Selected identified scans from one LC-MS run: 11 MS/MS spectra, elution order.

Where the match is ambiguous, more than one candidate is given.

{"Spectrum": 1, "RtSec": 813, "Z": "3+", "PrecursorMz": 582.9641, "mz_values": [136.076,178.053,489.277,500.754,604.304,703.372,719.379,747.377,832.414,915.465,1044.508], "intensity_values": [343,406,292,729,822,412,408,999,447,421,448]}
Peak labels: 489.277 y4, 604.304 y5, 703.372 y6, 832.414 y7, 500.754 y9++, 747.377 b7, 915.465 b9, 1044.508 b10, 719.379 a7, 136.076 Y immonium
What it could be: {"LYRADGAPAEVDEKGR": "90%"}
Mods: none

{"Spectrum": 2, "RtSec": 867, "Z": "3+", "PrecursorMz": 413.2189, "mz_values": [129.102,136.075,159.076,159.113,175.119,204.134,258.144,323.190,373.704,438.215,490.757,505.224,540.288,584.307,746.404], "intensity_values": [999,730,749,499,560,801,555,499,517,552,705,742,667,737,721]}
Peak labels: 204.134 y2, 505.224 y5, 746.404 y7, 373.704 y7++, 490.757 y9++, 540.288 y10++, 159.076 b2, 258.144 b3, 129.102 y1-H2O, 136.075 Y immonium
What it could be: {"ASVAYLKGEDGK": "90%"}
Mods: none

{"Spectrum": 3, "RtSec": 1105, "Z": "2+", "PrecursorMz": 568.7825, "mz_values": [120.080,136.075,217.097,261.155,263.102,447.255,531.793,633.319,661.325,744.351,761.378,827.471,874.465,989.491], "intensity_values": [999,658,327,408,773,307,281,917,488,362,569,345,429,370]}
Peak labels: 261.155 y2, 447.255 y4, 633.319 y6, 761.378 y7, 874.465 y8, 989.491 y9, 263.102 b2, 744.351 y7-NH3, 120.080 F immonium
What it could be: {"FDLQGESVNK": "99%"}
Mods: none

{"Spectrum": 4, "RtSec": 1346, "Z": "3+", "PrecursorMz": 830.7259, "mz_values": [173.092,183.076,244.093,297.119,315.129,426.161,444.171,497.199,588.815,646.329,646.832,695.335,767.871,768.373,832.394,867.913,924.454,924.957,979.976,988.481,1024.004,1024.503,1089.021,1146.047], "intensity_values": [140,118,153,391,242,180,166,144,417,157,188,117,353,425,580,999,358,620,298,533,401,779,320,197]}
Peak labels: 588.815 y9++, 646.329 y10++, 767.871 y13++, 832.394 y14++, 867.913 y15++, 924.454 y16++, 988.481 y17++, 1024.004 y18++, 315.129 b3, 444.171 b4, 695.335 y11-NH3++, 979.976 y17-NH3++, 183.076 b2-H2O, 297.119 b3-H2O, 426.161 b4-H2O, 497.199 b5-H2O, 173.092 a2, 244.093 internal-NE, 646.832 y10++ iso1, 768.373 y13++ iso1, 924.957 y16++ iso1, 1024.503 y18++ iso1
What it could be: {"EANEAQIAEGADDNRFPVYPQR": "90%"}
Mods: none

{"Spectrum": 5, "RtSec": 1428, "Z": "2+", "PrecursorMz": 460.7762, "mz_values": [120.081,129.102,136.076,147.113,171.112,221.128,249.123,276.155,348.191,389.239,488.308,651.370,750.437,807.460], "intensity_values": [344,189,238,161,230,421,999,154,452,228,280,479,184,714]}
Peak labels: 147.113 y1, 276.155 y2, 389.239 y3, 488.308 y4, 651.370 y5, 750.437 y6, 807.460 y7, 171.112 b2, 129.102 y1-H2O, 136.076 Y immonium
What it could be: {"LGVYVLEK": "99%"}
Mods: none

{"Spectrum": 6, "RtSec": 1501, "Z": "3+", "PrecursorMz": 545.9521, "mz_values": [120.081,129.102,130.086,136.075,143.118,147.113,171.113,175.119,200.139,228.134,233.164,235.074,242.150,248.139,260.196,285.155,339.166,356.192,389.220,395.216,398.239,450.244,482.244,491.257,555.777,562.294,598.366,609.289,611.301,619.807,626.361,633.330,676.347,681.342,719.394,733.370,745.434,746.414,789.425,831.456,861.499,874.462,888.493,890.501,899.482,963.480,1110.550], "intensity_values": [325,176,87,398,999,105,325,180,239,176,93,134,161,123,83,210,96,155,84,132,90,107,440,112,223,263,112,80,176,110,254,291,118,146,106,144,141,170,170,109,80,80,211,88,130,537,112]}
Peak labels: 147.113 y1, 719.394 y6, 963.480 y8, 482.244 y8++, 1110.550 y9, 555.777 y9++, 619.807 y10++, 676.347 y11++, 733.370 y12++, 171.113 b2, 285.155 b3, 398.239 b4, 129.102 y1-H2O, 130.086 y1-NH3, 899.482 y8-CH4SO, 450.244 y8-CH4SO++, 143.118 a2, 200.139 internal-LN-CO, 228.134 internal-LN, 235.074 internal-M(ox)S, 242.150 internal-LQ, 356.192 internal-NLQ, 389.220 internal-LQF, 120.081 F immonium
What it could be: {"GLNLQFPM(ox)SDELKK": "98%"}
Mods: oxidation on M8

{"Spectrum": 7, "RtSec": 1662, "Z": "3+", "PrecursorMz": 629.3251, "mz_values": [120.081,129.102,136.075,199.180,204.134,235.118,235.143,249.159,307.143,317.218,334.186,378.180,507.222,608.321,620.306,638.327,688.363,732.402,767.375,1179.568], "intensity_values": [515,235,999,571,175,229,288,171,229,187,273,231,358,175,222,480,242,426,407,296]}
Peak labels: 307.143 y2, 378.180 y3, 507.222 y4, 620.306 y5, 767.375 y6, 1179.568 y10, 608.321 b5, 129.102 y1-H2O, 199.180 a2, 235.118 internal-PH, 334.186 internal-PHV, 120.081 F immonium
What it could be: {"LLM(ox)PHVPTDVFIEAC(cam)K": "90%"}
Mods: oxidation on M3 and carbamidomethylation on C15

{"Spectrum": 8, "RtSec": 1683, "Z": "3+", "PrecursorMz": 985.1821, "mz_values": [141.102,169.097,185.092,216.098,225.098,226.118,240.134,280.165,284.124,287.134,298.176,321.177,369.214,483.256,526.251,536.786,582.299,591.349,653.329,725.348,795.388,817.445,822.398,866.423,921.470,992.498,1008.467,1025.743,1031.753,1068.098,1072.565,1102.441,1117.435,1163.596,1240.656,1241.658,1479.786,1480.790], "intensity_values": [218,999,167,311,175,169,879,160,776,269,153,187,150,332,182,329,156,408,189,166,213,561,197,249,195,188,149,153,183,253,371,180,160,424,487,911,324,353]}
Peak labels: 591.349 y5, 817.445 y7, 1072.565 y10, 536.786 y10++, 1240.656 y12, 1479.786 y15, 216.098 b2, 287.134 b3, 483.256 b5, 240.134 internal-APA, 280.165 internal-PSL-H2O, 298.176 internal-PSL, 526.251 internal-PVAEE, 1480.790 y15 iso1
What it could be: {"TNAPVPVAEEPQAVAPAAPAPSAPEPSLFK": "90%"}
Mods: none

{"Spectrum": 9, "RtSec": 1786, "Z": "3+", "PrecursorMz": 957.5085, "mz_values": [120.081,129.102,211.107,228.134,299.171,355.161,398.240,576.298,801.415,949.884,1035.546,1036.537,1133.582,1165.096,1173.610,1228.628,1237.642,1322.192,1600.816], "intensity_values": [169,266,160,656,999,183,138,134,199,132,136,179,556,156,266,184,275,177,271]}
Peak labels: 576.298 y5, 1036.537 y9, 1133.582 y10, 1600.816 y14, 1035.546 y19++, 1322.192 y24++, 228.134 b2, 299.171 b3, 398.240 b4, 129.102 y1-H2O, 1228.628 y22-NH3++, 211.107 b2-NH3, 355.161 internal-PEQ, 120.081 F immonium
What it could be: {"VQAVQQFGGNIKPEQLPAELFTEQAK": "90%"}
Mods: none

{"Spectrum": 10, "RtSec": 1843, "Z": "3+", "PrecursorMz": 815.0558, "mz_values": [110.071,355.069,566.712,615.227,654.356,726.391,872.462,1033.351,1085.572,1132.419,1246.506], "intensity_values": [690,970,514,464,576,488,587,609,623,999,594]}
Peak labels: 654.356 y5, 872.462 y7, 1085.572 y9, 1033.351 b9, 1132.419 b10, 566.712 b10++, 110.071 H immonium
What it could be: {"HM(ox)NTDSDSEVLLNVFAHELQK": "90%"}
Mods: oxidation on M2

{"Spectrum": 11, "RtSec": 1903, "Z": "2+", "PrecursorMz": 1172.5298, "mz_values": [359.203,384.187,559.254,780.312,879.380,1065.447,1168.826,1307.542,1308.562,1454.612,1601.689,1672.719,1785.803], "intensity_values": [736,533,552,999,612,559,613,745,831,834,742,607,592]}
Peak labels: 359.203 y3, 780.312 y6, 879.380 y7, 1065.447 y9, 1307.542 y11, 1454.612 y12, 1601.689 y13, 1672.719 y14, 1785.803 y15, 559.254 b6
What it could be: {"AAEGMVLAFFNQGEVC(cam)TC(cam)PSR": "90%"}
Mods: carbamidomethylation on C16 and carbamidomethylation on C18

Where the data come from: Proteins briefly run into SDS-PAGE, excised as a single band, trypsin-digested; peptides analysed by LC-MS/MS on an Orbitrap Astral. The proteins had been digested by trypsin. Measured on Orbitrap Astral.